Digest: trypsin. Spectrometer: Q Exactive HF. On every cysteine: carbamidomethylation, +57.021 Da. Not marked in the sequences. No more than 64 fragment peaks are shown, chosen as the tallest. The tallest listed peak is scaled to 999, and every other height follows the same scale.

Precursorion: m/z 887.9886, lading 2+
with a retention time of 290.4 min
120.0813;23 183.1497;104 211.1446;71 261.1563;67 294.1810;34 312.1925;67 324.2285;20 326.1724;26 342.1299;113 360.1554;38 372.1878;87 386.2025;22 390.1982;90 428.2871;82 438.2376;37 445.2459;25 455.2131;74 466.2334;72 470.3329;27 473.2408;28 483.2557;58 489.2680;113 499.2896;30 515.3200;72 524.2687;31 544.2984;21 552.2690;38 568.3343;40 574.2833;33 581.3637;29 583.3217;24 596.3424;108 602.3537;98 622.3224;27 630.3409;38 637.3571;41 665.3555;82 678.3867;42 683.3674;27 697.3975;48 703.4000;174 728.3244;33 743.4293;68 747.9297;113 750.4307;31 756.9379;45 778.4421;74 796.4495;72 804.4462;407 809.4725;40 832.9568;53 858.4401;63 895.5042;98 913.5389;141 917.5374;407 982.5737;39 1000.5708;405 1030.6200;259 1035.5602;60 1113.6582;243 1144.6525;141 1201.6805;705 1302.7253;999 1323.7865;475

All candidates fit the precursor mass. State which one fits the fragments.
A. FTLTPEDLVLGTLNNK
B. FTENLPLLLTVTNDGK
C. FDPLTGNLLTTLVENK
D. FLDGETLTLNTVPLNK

Candidate C.

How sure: high, 99%
Matched peaks: y2+ = 261.16 | y3+ = 390.20 | y4+ = 489.27 | y5+ = 602.35 | y6+ = 703.40 | y7+ = 804.45 | y8+ = 917.54 | y9+ = 1030.62 | y10+ = 1144.65 | y11+ = 1201.68 | y12+ = 1302.73 | y14++ = 756.94 | b3+ = 360.16 | b4+ = 473.24 | b5+ = 574.28 | b8+ = 858.44 | y3-H2O+ = 372.19 | y14-H2O++ = 747.93 | b7-NH3+ = 728.32 | a4+ = 445.25 | int PL-CO = 183.15 | int PL = 211.14 | int PLT-H2O = 294.18 | int PLT = 312.19 | int DPL = 326.17 | int LTGN = 386.20 | int PLTGN = 483.26 | int PLTGNL = 596.34 | imm F = 120.08